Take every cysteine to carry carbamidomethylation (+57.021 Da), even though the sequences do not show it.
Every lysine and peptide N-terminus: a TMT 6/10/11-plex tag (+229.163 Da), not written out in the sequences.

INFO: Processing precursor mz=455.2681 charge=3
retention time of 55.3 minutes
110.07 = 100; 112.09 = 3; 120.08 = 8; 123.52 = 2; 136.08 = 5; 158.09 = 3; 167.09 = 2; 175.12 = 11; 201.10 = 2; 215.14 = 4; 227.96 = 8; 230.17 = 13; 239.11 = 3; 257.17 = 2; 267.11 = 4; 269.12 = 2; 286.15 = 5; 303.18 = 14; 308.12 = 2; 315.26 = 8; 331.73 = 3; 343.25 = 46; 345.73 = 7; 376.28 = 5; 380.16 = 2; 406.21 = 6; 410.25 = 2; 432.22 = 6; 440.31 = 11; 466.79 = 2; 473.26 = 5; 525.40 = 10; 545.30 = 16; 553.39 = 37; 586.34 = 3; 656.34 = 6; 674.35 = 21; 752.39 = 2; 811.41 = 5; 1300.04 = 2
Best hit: IPLHELEQR (99%)
Molecular formula: C58[13C]4H103N16[15N]O17; Precursor mass error: +0.2 ppm; Protein match: Mitochondrial-processing peptidase subunit beta (UQCR-C1, Q9VFF0); Location: 414-422
Interpreted peaks: imm H at 110.07; b1 at 343.25; b3 at 553.39; y5 at 674.35; y4 at 545.30; y2 at 303.18; cleaved tag at 230.17; y1 at 175.12; b2 at 440.31; a3 at 525.40; a1 at 315.26; b4++ at 345.73; y5-H2O at 656.34; y3 at 432.22; y6++ at 406.21; y2-NH3 at 286.15; y6 at 811.41; int HE at 267.11; imm R-NH3 at 112.09; int HE-CO at 239.11; y1-NH3 at 158.09; b8-H2O++ at 586.34; b5++ at 410.25; b6++ at 466.79

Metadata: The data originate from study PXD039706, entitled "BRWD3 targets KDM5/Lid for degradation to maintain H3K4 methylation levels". The sample comes from Drosophila melanogaster. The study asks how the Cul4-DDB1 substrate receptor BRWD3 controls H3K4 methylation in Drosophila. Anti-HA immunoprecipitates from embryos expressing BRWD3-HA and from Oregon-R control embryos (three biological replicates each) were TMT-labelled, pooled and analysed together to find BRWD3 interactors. Sample details: material: embryos; time: 18-24 h after egg laying; extract: anti-HA immunoprecipitation; mixed conditions: BRWD3-HA IP and Oregon-R control IP, 3 replicates each. The digesting enzyme was trypsin. How were the spectra acquired? On Orbitrap Fusion, using HCD.